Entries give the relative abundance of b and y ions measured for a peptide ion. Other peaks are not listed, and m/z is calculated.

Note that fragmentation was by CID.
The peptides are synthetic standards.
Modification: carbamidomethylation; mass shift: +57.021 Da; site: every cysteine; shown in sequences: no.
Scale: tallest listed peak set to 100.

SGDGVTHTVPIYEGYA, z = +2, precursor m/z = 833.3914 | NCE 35
788.868 (100) (b15^2+) | 854.400 (49) (b9) | 812.383 (42) (y7) | 707.336 (30) (b14^2+) | 1064.537 (24) (b11) | 1227.600 (15) (b12) | 602.246 (13) (y5) | 1356.643 (11) (b13)
678.825 (7) (b13^2+) | 1413.664 (6) (b14) | 439.182 (3) (y4) | 755.332 (3) (b8) | 310.140 (2) (y3) | 614.304 (2) (b12^2+) | 703.851 (2) (y13^2+) | 715.330 (2) (y6)
761.365 (2) (y14^2+) | 911.451 (2) (y8) | 1250.605 (2) (y11) | 253.118 (1) (y2) | 654.284 (1) (b7) | 951.453 (1) (b10)

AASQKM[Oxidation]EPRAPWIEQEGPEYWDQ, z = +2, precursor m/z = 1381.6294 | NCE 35
1308.595 (100) (b22^2+) | 1868.896 (17) (b16) | 1251.081 (14) (b21^2+) | 1310.592 (12) (y21^2+) | 894.363 (11) (y7) | 1611.795 (11) (b14) | 1086.536 (9) (b10) | 1158.042 (9) (b20^2+)
1482.752 (9) (b13) | 762.345 (8) (b7) | 1076.510 (8) (b19^2+) | 1676.723 (8) (y13) | 1739.853 (6) (b15) | 837.341 (5) (y6) | 1151.464 (5) (y9) | 1280.507 (5) (y10)
1925.917 (5) (b17) | 633.302 (3) (b6) | 1015.499 (3) (b9) | 1023.405 (3) (y8) | 1203.047 (3) (y19^2+) | 1267.076 (3) (y20^2+) | 1747.760 (2) (y14)

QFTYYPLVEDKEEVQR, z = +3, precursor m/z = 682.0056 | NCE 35
671.354 (100) (y11^2+) | 752.886 (89) (y12^2+) | 884.941 (55) (y14^2+) | 834.417 (32) (y13^2+) | 394.717 (8) (y6^2+) | 516.751 (6) (y8^2+) | 660.331 (6) (y5) | 452.230 (5) (y7^2+)
276.134 (3) (b2) | 402.246 (3) (y3) | 531.289 (3) (y4) | 566.286 (2) (y9^2+) | 622.828 (2) (y10^2+) | 903.453 (2) (y7) | 958.475 (2) (y15^2+) | 303.178 (1) (y2)
788.426 (1) (y6) | 1032.496 (1) (y8) | 1131.564 (1) (y9)

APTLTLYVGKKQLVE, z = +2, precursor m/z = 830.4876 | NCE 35
756.961 (100) (b14^2+) | 707.427 (29) (b13^2+) | 801.483 (16) (y7) | 1063.615 (16) (y9) | 916.514 (15) (b9) | 900.551 (12) (y8) | 597.361 (10) (b6) | 859.492 (9) (b8)
616.366 (8) (y5) | 744.461 (7) (y6) | 760.424 (6) (b7) | 794.969 (6) (y14^2+) | 1172.704 (6) (b11) | 1176.699 (6) (y10) | 650.885 (5) (b12^2+) | 586.856 (4) (b11^2+)
695.919 (4) (y12^2+) | 1277.746 (4) (y11) | 484.277 (3) (b5) | 639.377 (3) (y11^2+) | 746.443 (3) (y13^2+) | 1044.609 (3) (b10) | 1300.762 (3) (b12) | 360.213 (2) (y3)
383.229 (2) (b4) | 488.271 (2) (y4) | 588.853 (1) (y10^2+) | 1413.846 (1) (b13)

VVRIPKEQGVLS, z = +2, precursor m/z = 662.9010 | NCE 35
610.380 (100) (b11^2+) | 468.329 (87) (b4) | 355.245 (56) (b3) | 553.838 (52) (b10^2+) | 693.477 (35) (b6) | 822.520 (27) (b7) | 857.473 (25) (y8) | 950.578 (16) (b8)
475.793 (11) (b8^2+) | 565.382 (10) (b5) | 970.557 (9) (y9) | 503.282 (8) (y5) | 504.303 (8) (b9^2+) | 1106.668 (7) (b10) | 1007.600 (6) (b9) | 411.763 (4) (b7^2+)
563.833 (4) (y10^2+) | 632.325 (4) (y6) | 485.782 (3) (y9^2+) | 613.367 (3) (y11^2+) | 1126.658 (3) (y10) | 199.144 (2) (b2) | 219.134 (2) (y2) | 380.714 (2) (y7^2+)
760.420 (2) (y7)

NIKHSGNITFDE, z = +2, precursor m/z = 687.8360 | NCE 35
614.309 (100) (b11^2+) | 864.469 (46) (b8) | 795.352 (38) (y7) | 556.796 (28) (b10^2+) | 965.516 (23) (b9) | 1147.538 (21) (y10) | 263.087 (18) (y2) | 1019.443 (18) (y9)
511.203 (15) (y4) | 580.320 (15) (b5) | 637.342 (15) (b6) | 738.330 (15) (y6) | 410.156 (13) (y3) | 624.288 (13) (y5) | 751.385 (13) (b7) | 574.273 (10) (y10^2+)
630.815 (10) (y11^2+) | 483.262 (8) (b9^2+) | 493.288 (8) (b4) | 1112.585 (8) (b10) | 228.134 (5) (b2) | 432.738 (5) (b8^2+) | 882.384 (5) (y8)

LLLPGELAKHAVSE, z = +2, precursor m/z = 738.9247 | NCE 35
569.299 (100) (y11^2+) | 625.841 (44) (y12^2+) | 621.882 (39) (b12^2+) | 1137.590 (36) (y11) | 665.398 (12) (b13^2+) | 572.348 (11) (b11^2+) | 623.376 (8) (b6) | 670.352 (8) (y6)
682.383 (7) (y13^2+) | 227.175 (6) (b2) | 340.259 (5) (b3) | 542.257 (5) (y5) | 854.473 (5) (y8) | 807.497 (4) (b8) | 1040.537 (4) (y10) | 983.516 (3) (y9)
1143.688 (3) (b11) | 235.092 (2) (y2) | 468.300 (2) (b9^2+) | 492.261 (2) (y9^2+) | 935.592 (2) (b9) | 1242.757 (2) (b12) | 1250.674 (2) (y12) | 437.312 (1) (b4)
520.772 (1) (y10^2+)

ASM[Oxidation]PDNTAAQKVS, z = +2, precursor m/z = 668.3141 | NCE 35
615.793 (100) (b12^2+) | 1030.516 (100) (y10) | 589.280 (41) (y11^2+) | 1003.415 (38) (b10) | 333.213 (24) (y3) | 532.309 (16) (y5) | 566.259 (11) (b11^2+) | 306.112 (10) (b3)
1131.510 (10) (b11) | 461.272 (9) (y4) | 603.346 (9) (y6) | 875.356 (9) (b9) | 804.319 (8) (b8) | 818.437 (8) (y8) | 515.762 (7) (y10^2+) | 632.234 (7) (b6)
704.394 (6) (y7) | 733.282 (5) (b7) | 518.192 (4) (b5) | 933.464 (2) (y9) | 205.118 (1) (y2)

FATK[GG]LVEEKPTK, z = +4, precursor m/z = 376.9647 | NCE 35
429.582 (100) (y10^3+) | 415.735 (27) (y7^2+) | 453.261 (25) (y11^3+) | 366.200 (22) (y6^2+) | 472.277 (18) (y8^2+) | 219.113 (15) (b2) | 301.679 (13) (y5^2+) | 473.308 (13) (y4)
315.187 (8) (y8^3+) | 277.492 (6) (y7^3+) | 395.899 (5) (y9^3+) | 281.653 (4) (b4^2+) | 345.213 (4) (y3) | 338.195 (3) (b5^2+) | 320.160 (2) (b3) | 387.729 (2) (b6^2+)
452.250 (2) (b7^2+) | 731.393 (2) (y6) | 593.346 (1) (y9^2+) | 602.351 (1) (y5) | 675.382 (1) (b5)

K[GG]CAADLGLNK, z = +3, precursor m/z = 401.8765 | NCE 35
387.184 (100) (b6^2+) | 431.261 (85) (y4) | 374.240 (59) (y3) | 273.129 (27) (b4^2+) | 660.277 (25) (b5) | 330.642 (23) (b5^2+) | 545.250 (22) (b4) | 544.345 (20) (y5)
415.695 (17) (b7^2+) | 272.676 (15) (y5^2+) | 659.372 (13) (y6) | 261.156 (10) (y2) | 365.708 (7) (y7^2+) | 472.237 (7) (b8^2+) | 330.190 (6) (y6^2+) | 474.213 (5) (b3)
529.258 (5) (b9^2+) | 147.113 (3) (y1) | 216.134 (3) (y4^2+) | 237.610 (3) (b3^2+) | 187.624 (2) (y3^2+) | 730.409 (2) (y7) | 202.092 (1) (b2^2+) | 401.227 (1) (y8^2+)
481.242 (1) (y9^2+)